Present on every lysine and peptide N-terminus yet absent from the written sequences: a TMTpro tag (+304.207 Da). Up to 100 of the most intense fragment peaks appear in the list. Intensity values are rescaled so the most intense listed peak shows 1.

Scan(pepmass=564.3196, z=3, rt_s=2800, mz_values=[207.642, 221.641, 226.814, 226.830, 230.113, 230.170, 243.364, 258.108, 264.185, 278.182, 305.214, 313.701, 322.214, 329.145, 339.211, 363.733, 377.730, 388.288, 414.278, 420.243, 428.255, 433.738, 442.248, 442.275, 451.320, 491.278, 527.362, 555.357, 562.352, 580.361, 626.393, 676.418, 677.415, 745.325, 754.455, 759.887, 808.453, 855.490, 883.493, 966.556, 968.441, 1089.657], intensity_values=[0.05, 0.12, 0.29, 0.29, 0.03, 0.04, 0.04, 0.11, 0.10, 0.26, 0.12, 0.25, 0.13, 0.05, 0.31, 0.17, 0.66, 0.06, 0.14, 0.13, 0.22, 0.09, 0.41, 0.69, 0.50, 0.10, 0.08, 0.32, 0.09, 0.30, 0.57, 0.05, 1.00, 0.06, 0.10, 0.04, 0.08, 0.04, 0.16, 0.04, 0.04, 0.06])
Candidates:
* HIAQEMPEK - very strong
PTMs: only the fixed ones; Formula: C62[13C]14H125N15[15N]4O21S; Theoretical neutral mass: 1689.9369 Da; Precursor mass error: +0.0 ppm; Share of listed intensity explained: 77%; Bonds covered: 8 of 8; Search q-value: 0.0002; Precursor neutral mass: 1689.937 Da
Annotation: 451.320 is y1 +K; 580.361 is y2 +E; 677.415 is y3 +P; 339.211 is y3²⁺; 808.453 is y4 +M; 442.275 is b1 +H; 221.641 is b1²⁺; 555.357 is b2 +I; 278.182 is b2²⁺; 626.393 is b3 +A; 313.701 is b3²⁺; 754.455 is b4 +Q; 377.730 is b4²⁺; 883.493 is b5 +E; 442.248 is b5²⁺; 562.352 is y2-H2O; 433.738 is b5-NH3²⁺; 414.278 is a1; 527.362 is a2; 230.113 is internal QE-CO; 258.108 is internal QE; 329.145 is internal AQE; 305.214 is tag ion

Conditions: The peptides result from digestion with trypsin. Mass spectrometer used: Orbitrap Fusion Lumos.